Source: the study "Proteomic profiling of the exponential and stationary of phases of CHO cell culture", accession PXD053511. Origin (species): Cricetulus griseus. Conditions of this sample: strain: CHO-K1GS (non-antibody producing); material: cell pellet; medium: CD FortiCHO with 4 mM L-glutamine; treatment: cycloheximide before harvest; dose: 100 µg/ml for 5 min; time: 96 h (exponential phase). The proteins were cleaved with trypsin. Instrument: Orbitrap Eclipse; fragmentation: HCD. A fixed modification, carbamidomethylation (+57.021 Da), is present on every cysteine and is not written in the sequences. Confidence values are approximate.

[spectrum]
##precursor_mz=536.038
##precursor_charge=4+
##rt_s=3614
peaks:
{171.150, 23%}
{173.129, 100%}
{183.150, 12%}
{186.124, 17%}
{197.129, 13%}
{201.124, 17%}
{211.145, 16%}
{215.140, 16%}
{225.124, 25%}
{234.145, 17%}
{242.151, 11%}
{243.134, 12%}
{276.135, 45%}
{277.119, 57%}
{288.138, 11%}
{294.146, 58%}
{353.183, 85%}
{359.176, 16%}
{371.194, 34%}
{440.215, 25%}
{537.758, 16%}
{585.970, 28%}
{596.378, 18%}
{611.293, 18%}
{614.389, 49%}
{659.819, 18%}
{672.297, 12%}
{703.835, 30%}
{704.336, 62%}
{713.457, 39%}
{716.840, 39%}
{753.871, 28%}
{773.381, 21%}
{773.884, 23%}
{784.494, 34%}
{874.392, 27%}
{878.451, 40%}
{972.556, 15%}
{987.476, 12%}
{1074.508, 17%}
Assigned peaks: a2 173.13, y17++ 878.45, y14++ 716.84, y17+++ 585.97, y8 874.39, y12+++ 440.22, y15++ 13C 773.88, y15++ 773.38, y12++ 659.82, y11++ 611.29, b6 596.38, y2 234.15, y10 1074.51, b2 201.12, y10++ 537.76, y9 987.48, y6 672.30, b5++ 242.15
Ranked matches: {"SIGKPLLGGPFSLTTHDGESK": 0.99}
Formula: C95H153N25O31 | Explained intensity: 40% | Bond coverage: 12 of 20
Another precursor seems to contribute: VGMAVGSPLLK/2 at m/z 536.32, with b3 288.14, b4 359.18, y6 614.39, y7 713.46, y8 784.49, y10 972.56